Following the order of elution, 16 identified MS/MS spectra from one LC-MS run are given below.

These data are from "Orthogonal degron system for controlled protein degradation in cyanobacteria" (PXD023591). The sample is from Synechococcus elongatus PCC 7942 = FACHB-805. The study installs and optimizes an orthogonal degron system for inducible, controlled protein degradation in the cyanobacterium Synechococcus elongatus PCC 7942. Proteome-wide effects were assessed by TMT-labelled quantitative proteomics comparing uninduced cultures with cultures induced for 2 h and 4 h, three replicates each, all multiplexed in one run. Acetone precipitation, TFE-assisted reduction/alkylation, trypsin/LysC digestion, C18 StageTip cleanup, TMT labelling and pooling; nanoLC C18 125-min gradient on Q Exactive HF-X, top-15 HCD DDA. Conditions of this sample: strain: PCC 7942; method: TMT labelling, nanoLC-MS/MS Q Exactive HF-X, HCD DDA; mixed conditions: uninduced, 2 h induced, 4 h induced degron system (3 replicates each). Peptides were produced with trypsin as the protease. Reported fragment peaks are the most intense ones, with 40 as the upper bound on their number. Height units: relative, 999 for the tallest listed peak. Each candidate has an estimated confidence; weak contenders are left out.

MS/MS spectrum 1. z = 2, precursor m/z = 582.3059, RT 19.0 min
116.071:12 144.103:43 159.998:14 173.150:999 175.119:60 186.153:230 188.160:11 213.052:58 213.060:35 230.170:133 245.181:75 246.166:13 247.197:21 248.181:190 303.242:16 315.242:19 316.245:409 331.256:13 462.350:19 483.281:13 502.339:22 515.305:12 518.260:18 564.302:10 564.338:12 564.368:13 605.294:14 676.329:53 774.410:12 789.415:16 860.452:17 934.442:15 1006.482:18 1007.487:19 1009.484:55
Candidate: [TMT6plex]-C[Carbamidomethyl]QSALAER
Conf.: 0.90
Mods: a TMT 6/10/11-plex tag on the N-terminus and carbamidomethylation on C1
Explained intensity: 12%
Protein's organism: Synechococcus elongatus
Matched peaks: y1 at 175.119, tag ion at 230.170, b2 at 518.260, b3 at 605.294, b4 at 676.329, y7 at 774.410, b5 at 789.415, b6 at 860.452

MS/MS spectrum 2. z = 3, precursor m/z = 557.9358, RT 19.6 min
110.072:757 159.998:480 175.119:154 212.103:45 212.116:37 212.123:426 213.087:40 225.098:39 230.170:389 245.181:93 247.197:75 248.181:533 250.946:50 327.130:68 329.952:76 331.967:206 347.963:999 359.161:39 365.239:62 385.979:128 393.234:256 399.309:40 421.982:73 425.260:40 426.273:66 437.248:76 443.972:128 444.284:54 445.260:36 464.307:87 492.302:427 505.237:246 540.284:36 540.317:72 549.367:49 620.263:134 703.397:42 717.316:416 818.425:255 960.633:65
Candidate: [TMT6plex]-YVPNDHPDSNER
Conf.: 0.99
Mods: a TMT 6/10/11-plex tag on the N-terminus
Explained intensity: 46%
Matched peaks: imm(H) at 110.072, y1 at 175.119, tag ion at 230.170, internal PND at 327.130, y6++ at 359.161, a1 at 365.239, b1 at 393.234, a2 at 464.307, b2 at 492.302, y4 at 505.237, y5 at 620.263, b4 at 703.397, y6 at 717.316, b5 at 818.425

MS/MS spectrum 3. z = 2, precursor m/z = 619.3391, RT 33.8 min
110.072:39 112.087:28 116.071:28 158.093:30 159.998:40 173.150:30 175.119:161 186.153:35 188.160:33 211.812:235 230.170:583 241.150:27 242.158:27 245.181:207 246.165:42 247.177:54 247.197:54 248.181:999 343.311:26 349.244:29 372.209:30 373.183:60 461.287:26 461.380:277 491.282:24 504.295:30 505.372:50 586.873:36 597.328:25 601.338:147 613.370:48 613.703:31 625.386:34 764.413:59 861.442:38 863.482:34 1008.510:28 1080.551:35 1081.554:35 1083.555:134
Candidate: [TMT6plex]-FNATTVAER
Conf.: 0.90
Mods: a TMT 6/10/11-plex tag on the N-terminus
Explained intensity: 25%
Protein's organism: Synechococcus elongatus
Matched peaks: imm(R-NH3) at 112.087, y1-NH3 at 158.093, y1 at 175.119, tag ion at 230.170, a1 at 349.244, b2 at 491.282, b5 at 764.413, y8 at 861.442, b6 at 863.482

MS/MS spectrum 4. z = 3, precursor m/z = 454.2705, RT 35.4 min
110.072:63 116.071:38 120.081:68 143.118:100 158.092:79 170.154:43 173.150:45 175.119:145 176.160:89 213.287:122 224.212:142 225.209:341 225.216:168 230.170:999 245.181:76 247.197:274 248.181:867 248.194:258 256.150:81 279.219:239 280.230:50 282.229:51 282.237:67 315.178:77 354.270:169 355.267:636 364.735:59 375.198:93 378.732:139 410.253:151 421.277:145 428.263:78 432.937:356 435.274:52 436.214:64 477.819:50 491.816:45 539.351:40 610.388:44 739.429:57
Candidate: [TMT6plex]-RLGAEILM[Oxidation]GR
Conf.: 0.90
Mods: a TMT 6/10/11-plex tag on the N-terminus and oxidation on M8
Explained intensity: 32%
Matched peaks: y1-NH3 at 158.092, y1 at 175.119, tag ion at 230.170, y3-CH4SO at 315.178, b5++ at 378.732, y4-CH4SO at 428.263, prec-CH4SO+++ at 432.937, b6++ at 435.274, b7++ at 491.816, b3-NH3 at 539.351, b4-NH3 at 610.388, b5-NH3 at 739.429

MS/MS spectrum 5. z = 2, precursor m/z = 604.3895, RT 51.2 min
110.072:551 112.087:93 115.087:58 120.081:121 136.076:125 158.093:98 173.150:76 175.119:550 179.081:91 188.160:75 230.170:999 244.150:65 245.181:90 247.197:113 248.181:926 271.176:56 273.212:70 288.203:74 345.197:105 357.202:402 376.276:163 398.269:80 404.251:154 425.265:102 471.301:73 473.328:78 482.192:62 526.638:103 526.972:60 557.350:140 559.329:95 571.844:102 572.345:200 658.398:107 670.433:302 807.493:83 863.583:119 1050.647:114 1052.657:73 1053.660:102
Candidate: [TMT6plex]-DVILHIIR
Conf.: 0.99
Mods: a TMT 6/10/11-plex tag on the N-terminus
Explained intensity: 47%
Protein's organism: Synechococcus elongatus
Matched peaks: imm(H) at 110.072, imm(R-NH3) at 112.087, y1-NH3 at 158.093, y1 at 175.119, tag ion at 230.170, y2-NH3 at 271.176, y2 at 288.203, b1 at 345.197, b5++ at 404.251, b3 at 557.350, b4 at 670.433, b5 at 807.493, y7 at 863.583

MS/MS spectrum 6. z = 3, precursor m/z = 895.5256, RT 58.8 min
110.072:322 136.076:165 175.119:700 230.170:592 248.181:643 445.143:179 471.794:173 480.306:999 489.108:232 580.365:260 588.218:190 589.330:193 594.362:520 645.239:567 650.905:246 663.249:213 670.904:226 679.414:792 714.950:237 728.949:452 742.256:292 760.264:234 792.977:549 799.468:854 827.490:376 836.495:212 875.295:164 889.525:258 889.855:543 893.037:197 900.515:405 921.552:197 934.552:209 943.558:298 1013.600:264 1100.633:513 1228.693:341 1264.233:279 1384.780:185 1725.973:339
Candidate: [TMT6plex]-RK[TMT6plex]TDVELGVQSLTPIATIER
Conf.: 0.99
Mods: a TMT 6/10/11-plex tag on the N-terminus and a TMT 6/10/11-plex tag on K2
Explained intensity: 71%
Protein's organism: Synechococcus elongatus
Matched peaks: y1 at 175.119, tag ion at 230.170, b4-NH3++ at 471.794, b4++ at 480.306, y5 at 589.330, b6++ at 594.362, b7++ at 650.905, b8-NH3++ at 670.904, b8++ at 679.414, b9++ at 728.949, b10++ at 792.977, y7 at 799.468, b11-H2O++ at 827.490, b11++ at 836.495, prec-H2O+++ at 889.525, prec-NH3+++ at 889.855, b12++ at 893.037, y8 at 900.515, b13-H2O++ at 934.552, b13++ at 943.558, y9 at 1013.600, y10 at 1100.633, y11 at 1228.693, y13 at 1384.780, y16 at 1725.973

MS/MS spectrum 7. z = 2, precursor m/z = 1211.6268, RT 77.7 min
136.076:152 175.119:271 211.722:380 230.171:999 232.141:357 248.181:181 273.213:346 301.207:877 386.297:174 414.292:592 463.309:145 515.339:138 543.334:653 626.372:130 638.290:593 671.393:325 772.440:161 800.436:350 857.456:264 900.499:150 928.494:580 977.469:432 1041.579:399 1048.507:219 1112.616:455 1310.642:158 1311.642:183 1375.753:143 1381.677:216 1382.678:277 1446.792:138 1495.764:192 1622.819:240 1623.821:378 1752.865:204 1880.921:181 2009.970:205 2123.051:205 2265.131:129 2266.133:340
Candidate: [TMT6plex]-ALEQEGALAVYAPLEGGYEGR
Conf.: 0.99
Mods: a TMT 6/10/11-plex tag on the N-terminus
Explained intensity: 79%
Protein's organism: Synechococcus elongatus
Matched peaks: imm(Y) at 136.076, y1 at 175.119, tag ion at 230.171, y2 at 232.141, a1 at 273.213, b1 at 301.207, a2 at 386.297, b2 at 414.292, a3 at 515.339, b3 at 543.334, y6 at 638.290, b4 at 671.393, a5 at 772.440, b5 at 800.436, b6 at 857.456, a7 at 900.499, b7 at 928.494, y9 at 977.469, b8 at 1041.579, y10 at 1048.507, b9 at 1112.616, y12 at 1310.642, y12 13C at 1311.642, y13 at 1381.677, y13 13C at 1382.678, y16 at 1622.819, y16 13C at 1623.821

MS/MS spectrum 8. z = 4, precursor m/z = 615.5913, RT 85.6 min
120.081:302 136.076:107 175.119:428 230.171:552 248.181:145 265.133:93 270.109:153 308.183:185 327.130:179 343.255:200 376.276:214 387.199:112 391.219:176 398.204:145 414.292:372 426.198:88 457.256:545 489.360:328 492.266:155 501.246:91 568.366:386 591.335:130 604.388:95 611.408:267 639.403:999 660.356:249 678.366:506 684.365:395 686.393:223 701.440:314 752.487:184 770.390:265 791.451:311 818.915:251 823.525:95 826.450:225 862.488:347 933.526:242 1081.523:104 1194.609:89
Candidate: [TMT6plex]-LAPGAIAPGDGVIFFNFRPDR
Conf.: 0.99
Mods: a TMT 6/10/11-plex tag on the N-terminus
Explained intensity: 53%
Protein's organism: Synechococcus elongatus
Matched peaks: imm(F) at 120.081, y1 at 175.119, tag ion at 230.171, internal PGD at 270.109, internal PGDG at 327.130, b1 at 343.255, y3 at 387.199, b2 at 414.292, internal PGDGV at 426.198, b4 at 568.366, a5 at 611.408, b5 at 639.403, y11++ at 684.365, b6 at 752.487, y13++ at 770.390, y14++ at 818.915, b7 at 823.525, y8-NH3 at 1081.523, y9-NH3 at 1194.609

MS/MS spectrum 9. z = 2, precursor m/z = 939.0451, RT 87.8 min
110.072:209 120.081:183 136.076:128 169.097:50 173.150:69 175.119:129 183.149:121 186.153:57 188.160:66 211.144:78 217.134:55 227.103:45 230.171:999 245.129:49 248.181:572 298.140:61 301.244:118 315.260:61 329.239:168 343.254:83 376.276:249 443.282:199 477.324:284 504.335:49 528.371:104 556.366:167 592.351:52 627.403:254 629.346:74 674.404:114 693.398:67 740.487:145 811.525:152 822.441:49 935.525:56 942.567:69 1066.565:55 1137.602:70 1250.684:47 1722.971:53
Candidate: [TMT6plex]-VNLALAMLETDTK[TMT6plex]
Conf.: 0.99
Mods: a TMT 6/10/11-plex tag on the N-terminus and a TMT 6/10/11-plex tag on K13
Explained intensity: 59%
Protein's organism: Synechococcus elongatus
Matched peaks: tag ion at 230.171, a1 at 301.244, b1 at 329.239, y1 at 376.276, b2 at 443.282, y2 at 477.324, a3 at 528.371, b3 at 556.366, y3 at 592.351, b4 at 627.403, y4 at 693.398, b5 at 740.487, b6 at 811.525, y5 at 822.441, y6 at 935.525, b7 at 942.567, y7 at 1066.565, y8 at 1137.602, y9 at 1250.684

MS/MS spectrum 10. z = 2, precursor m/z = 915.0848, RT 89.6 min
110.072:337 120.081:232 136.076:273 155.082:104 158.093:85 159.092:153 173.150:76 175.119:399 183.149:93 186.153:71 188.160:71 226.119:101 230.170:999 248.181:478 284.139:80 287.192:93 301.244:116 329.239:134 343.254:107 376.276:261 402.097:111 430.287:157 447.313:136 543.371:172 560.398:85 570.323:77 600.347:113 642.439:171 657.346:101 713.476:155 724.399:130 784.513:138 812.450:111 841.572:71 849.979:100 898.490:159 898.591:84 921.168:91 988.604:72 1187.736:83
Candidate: [TMT6plex]-VTLVAAFGPAIIAK[TMT6plex]
Conf.: 0.99
Mods: a TMT 6/10/11-plex tag on the N-terminus and a TMT 6/10/11-plex tag on K14
Explained intensity: 48%
Matched peaks: imm(F) at 120.081, internal GPA at 226.119, tag ion at 230.170, a1 at 301.244, b1 at 329.239, y1 at 376.276, b2 at 430.287, y2 at 447.313, b3 at 543.371, y3 at 560.398, b4 at 642.439, b5 at 713.476, b6 at 784.513, y6 at 841.572, y7 at 898.591, b8 at 988.604, y10 at 1187.736

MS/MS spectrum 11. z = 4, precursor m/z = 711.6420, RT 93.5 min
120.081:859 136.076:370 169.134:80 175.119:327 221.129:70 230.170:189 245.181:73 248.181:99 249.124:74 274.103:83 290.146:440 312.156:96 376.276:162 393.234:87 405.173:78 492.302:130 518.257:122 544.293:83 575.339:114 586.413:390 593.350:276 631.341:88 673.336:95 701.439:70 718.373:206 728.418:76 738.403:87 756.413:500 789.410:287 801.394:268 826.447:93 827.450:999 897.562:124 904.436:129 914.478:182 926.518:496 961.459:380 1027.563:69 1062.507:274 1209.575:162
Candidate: [TMT6plex]-GQEEQLIEADAYVSALPVDPLK[TMT6plex]
Conf.: 0.90
Mods: a TMT 6/10/11-plex tag on the N-terminus and a TMT 6/10/11-plex tag on K22
Explained intensity: 25%
Matched peaks: imm(Y) at 136.076, tag ion at 230.170, y2++ at 245.181, internal PVD at 312.156, y1 at 376.276, b3 at 544.293, y3 at 586.413, b4 at 673.336, y4 at 701.439, b5 at 801.394, y6 at 897.562, b6 at 914.478, b7 at 1027.563
Probable co-eluting peptide: [TMT6plex]-YVTYAVFTGDASILDDR (3+, m/z 712.37): y1 at 175.119, y2 at 290.146, y3 at 405.173, b2 at 492.302, y4 at 518.257, b3 at 593.350, y5 at 631.341, y6 at 718.373, b4 at 756.413, y7 at 789.410, b5 at 827.450, y8 at 904.436, b6 at 926.518, y9 at 961.459, y10 at 1062.507, y11 at 1209.575

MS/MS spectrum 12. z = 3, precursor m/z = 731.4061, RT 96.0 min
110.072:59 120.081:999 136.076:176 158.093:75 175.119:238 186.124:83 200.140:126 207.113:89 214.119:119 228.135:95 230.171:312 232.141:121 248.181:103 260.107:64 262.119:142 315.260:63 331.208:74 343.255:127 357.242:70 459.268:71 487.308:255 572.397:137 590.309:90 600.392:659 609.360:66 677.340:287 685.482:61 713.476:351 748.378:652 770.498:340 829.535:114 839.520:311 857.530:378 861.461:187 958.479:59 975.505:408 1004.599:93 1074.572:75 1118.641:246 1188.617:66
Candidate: [TMT6plex]-IGSLLGSFNVNIASMQVGR
Conf.: 0.99
Mods: a TMT 6/10/11-plex tag on the N-terminus
Explained intensity: 93%
Protein's organism: Synechococcus elongatus
Matched peaks: imm(F) at 120.081, y1-NH3 at 158.093, y1 at 175.119, internal NV-CO at 186.124, internal NI-CO at 200.140, internal NV at 214.119, internal NI at 228.135, tag ion at 230.171, y2 at 232.141, internal MQ at 260.107, internal FN at 262.119, a1 at 315.260, y3 at 331.208, b1 at 343.255, y4 at 459.268, b3 at 487.308, a4 at 572.397, y5 at 590.309, b4 at 600.392, y6 at 677.340, a5 at 685.482, b5 at 713.476, y7 at 748.378, b6 at 770.498, a7 at 829.535, b7-H2O at 839.520, b7 at 857.530, y8 at 861.461, y9-NH3 at 958.479, y9 at 975.505, b8 at 1004.599, y10 at 1074.572, b9 at 1118.641, y11 at 1188.617

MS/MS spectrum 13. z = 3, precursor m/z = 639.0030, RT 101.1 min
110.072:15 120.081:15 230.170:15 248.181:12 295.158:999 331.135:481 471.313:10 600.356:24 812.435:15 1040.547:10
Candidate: [TMT6plex]-AGIEPDLDIVAHTMGF
Conf.: 0.90
Mods: a TMT 6/10/11-plex tag on the N-terminus
Explained intensity: 7%
Protein's organism: Synechococcus elongatus
Matched peaks: imm(H) at 110.072, imm(F) at 120.081, tag ion at 230.170, b3 at 471.313, b4 at 600.356, b6 at 812.435, b8 at 1040.547

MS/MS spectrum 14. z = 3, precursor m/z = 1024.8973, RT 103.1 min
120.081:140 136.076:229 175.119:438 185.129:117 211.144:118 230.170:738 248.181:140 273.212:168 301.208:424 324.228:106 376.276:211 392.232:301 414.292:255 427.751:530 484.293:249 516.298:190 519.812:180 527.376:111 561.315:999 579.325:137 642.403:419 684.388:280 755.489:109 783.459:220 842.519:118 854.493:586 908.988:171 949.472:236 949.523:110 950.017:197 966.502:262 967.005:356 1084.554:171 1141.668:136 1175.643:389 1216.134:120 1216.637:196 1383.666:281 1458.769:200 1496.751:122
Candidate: [TMT6plex]-AILDISLADDRLAWDLLPSGEYQLR
Conf.: 0.99
Mods: a TMT 6/10/11-plex tag on the N-terminus
Explained intensity: 61%
Matched peaks: imm(Y) at 136.076, y1 at 175.119, tag ion at 230.170, a1 at 273.212, b1 at 301.208, internal LLP at 324.228, b2 at 414.292, b3 at 527.376, y4-H2O at 561.315, y4 at 579.325, b4 at 642.403, b5 at 755.489, b6 at 842.519, y15++ at 908.988, y8 at 949.472, b15++ at 949.523, b15++ 13C at 950.017, y16++ at 966.502, y16++ 13C at 967.005, b9 at 1141.668, y10 at 1175.643, y21++ at 1216.134, y21++ 13C at 1216.637

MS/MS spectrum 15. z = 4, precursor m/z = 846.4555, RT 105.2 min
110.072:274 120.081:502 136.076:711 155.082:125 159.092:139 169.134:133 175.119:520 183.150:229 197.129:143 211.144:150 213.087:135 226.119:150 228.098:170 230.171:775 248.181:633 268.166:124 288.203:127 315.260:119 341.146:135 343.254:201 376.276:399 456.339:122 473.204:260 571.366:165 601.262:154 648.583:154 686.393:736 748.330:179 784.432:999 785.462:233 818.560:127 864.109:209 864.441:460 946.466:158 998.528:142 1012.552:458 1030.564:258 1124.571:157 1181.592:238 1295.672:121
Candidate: [TMT6plex]-LIDDVTGSLPPYDQFVVLGPQDPQAVVDR
Conf.: 0.90
Mods: a TMT 6/10/11-plex tag on the N-terminus
Explained intensity: 70%
Matched peaks: imm(F) at 120.081, imm(Y) at 136.076, internal GP at 155.082, y1 at 175.119, internal LP-CO at 183.150, internal LP at 211.144, internal DP at 213.087, internal PQ at 226.119, tag ion at 230.171, internal LGP at 268.166, a1 at 315.260, internal PQD at 341.146, b1 at 343.254, b2 at 456.339, internal PPYD at 473.204, b3 at 571.366, internal PPYDQ at 601.262, b4 at 686.393, internal PPYDQF at 748.330, y7 at 784.432, b5 at 785.462, b8-H2O at 1012.552, b8 at 1030.564, y10 at 1124.571, y11 at 1181.592

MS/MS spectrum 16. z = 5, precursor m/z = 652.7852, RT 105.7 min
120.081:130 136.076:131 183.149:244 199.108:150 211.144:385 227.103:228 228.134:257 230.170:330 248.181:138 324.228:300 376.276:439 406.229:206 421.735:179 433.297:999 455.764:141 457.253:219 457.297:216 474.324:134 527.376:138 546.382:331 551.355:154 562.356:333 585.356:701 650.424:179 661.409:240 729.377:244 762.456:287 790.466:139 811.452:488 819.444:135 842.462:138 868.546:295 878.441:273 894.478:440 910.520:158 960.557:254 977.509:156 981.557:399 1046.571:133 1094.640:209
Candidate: [TMT6plex]-LNQPEVAIPLLVQVVQSQNPTTDLGK[TMT6plex]
Conf.: 0.90
Mods: a TMT 6/10/11-plex tag on the N-terminus and a TMT 6/10/11-plex tag on K26
Explained intensity: 65%
Matched peaks: internal IP-CO at 183.149, internal PT at 199.108, internal IP at 211.144, internal PE at 227.103, internal VQ at 228.134, tag ion at 230.170, internal IPL at 324.228, y1 at 376.276, y2 at 433.297, b2 at 457.297, y3 at 546.382, internal PLLVQ at 551.355, b3 at 585.356, internal PLLVQV at 650.424, y4 at 661.409, y5 at 762.456, b5 at 811.452, b6 at 910.520, y7 at 960.557, b7 at 981.557, b8 at 1094.640